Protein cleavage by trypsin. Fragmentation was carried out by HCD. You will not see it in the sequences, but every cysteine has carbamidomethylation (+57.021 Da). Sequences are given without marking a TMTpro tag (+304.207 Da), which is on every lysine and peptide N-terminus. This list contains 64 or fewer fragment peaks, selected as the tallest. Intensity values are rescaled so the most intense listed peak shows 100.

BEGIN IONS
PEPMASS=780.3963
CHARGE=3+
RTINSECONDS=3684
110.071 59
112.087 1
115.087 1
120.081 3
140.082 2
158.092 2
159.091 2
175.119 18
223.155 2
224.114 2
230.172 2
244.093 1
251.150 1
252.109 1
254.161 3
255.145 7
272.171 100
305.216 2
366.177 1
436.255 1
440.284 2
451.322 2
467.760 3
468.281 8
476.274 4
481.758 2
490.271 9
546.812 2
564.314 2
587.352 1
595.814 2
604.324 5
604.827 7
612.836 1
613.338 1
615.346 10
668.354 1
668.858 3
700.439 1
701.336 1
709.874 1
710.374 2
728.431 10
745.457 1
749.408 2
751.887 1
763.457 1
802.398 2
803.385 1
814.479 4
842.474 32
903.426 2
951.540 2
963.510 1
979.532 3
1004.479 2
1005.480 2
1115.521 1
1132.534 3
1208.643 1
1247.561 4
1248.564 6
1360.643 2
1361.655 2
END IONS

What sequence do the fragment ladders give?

Precursor m/z 780.3963, charge 3+, neutral mass 2338.167 Da.

y ions: C-terminus first, starting mass water plus a proton (19.018):
y1 175.119: +156.101 = R
y2 272.171: +97.052 = P
y ion 701.336: +429.165 = a gap (residues unknown)
y ion 903.426: +202.090 = possibly A + M, or T + T (order not shown)
y ion 1004.479: +101.053 = T
y ion 1132.534: +128.055 = Q
y ion 1247.561: +115.027 = D
y ion 1360.643: +113.082 = L/I
Spacing between the final y ion and MH+: 978.53 = a gap (residues unknown)

b ions read from the N-terminal end; the starting point is a proton (1.007):
b1 468.281: +467.274 = Y with the terminal +304.21
b2 615.346: +147.065 = F
b3 728.431: +113.085 = L/I
b4 842.474: +114.043 = N
b5 979.532: +137.058 = H

Putting the steps together: YFLNHLDQT<202.090><429.165>PR. This is not a full sequence. L stands for leucine or isoleucine, which have the same mass.

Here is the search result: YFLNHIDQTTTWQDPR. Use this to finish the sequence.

202.090 Da is TT, whose residues add up to 202.095.
429.165 Da is WQD, whose residues add up to 429.165.
The peptide's calculated mass is 2338.167 Da.

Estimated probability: 0.99
Fragment annotation: 272.171 [y2], 110.071 [imm(H)], 842.474 [b4], 175.119 [y1], 728.431 [b3], 615.346 [b2], 490.271 [b5++], 468.281 [b1], 255.145 [y2-NH3], 604.827 [b7++ isotope], 604.324 [b7++], 1247.561 [y10], 814.479 [a4], 254.161 [y2-H2O], 120.081 [imm(F)], 1132.534 [y9], 979.532 [b5], 159.091 [imm(W)], 305.216 [cleaved tag], 1361.655 [y11 isotope], 481.758 [b5-NH3++], 903.426 [y7], 1005.480 [y8 isotope], 440.284 [a1], 223.155 [int HI-CO], 710.374 [b9-H2O++ isotope], 1360.643 [y11], 595.814 [b7-NH3++], 224.114 [int NH-CO], 1004.479 [y8], 546.812 [b6++], 158.092 [y1-NH3], 951.540 [a5], 587.352 [a2], 112.087 [imm(R-NH3)], 252.109 [int NH], 251.150 [int HI], 1115.521 [y9-NH3], 700.439 [a3], 701.336 [y5], 668.354 [b8++], 709.874 [b9-H2O++], 366.177 [int HID], 244.093 [int DQ]